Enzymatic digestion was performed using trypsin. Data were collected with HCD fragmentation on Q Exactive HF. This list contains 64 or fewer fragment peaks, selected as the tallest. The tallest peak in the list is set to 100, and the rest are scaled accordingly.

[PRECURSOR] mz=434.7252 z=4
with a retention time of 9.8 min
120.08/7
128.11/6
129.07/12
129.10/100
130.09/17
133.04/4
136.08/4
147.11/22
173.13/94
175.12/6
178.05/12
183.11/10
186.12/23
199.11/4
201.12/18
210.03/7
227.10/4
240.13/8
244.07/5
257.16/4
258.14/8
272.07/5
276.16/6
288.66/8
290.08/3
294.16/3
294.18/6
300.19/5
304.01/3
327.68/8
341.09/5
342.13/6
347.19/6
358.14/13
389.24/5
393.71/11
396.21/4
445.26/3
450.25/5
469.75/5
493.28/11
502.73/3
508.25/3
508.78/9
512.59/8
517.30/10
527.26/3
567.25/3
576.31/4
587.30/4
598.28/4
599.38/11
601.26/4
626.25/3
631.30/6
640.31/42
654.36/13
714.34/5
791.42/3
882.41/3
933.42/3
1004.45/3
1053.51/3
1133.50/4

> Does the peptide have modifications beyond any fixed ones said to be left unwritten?
No modification to report.

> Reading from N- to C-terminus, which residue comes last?
Residue: lysine (K).

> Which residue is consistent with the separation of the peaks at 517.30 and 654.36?
The step is 137.06; histidine (H) has residue mass 137.06 and matches it.

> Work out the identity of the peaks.
mz,ion
147.11,y1
276.16,y2
347.19,y3
517.30,y5
654.36,y6
327.68,y6++
791.42,y7
396.21,y7++
469.75,y8++
1053.51,y9
527.26,y9++
640.31,y11++
512.59,y14+++
201.12,b2
129.10,y1-H2O
130.09,y1-NH3
258.14,y2-H2O
631.30,y11-H2O++
183.11,b2-H2O
173.13,a2
129.07,int. AG
186.12,int. GK
199.11,int. PE-CO
227.10,int. PE
257.16,int. AGK
342.13,int. PED
626.25,int. PEDFH
120.08,imm. F

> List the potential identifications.
1. SLAGKPEDFHHGIAEK (0.99)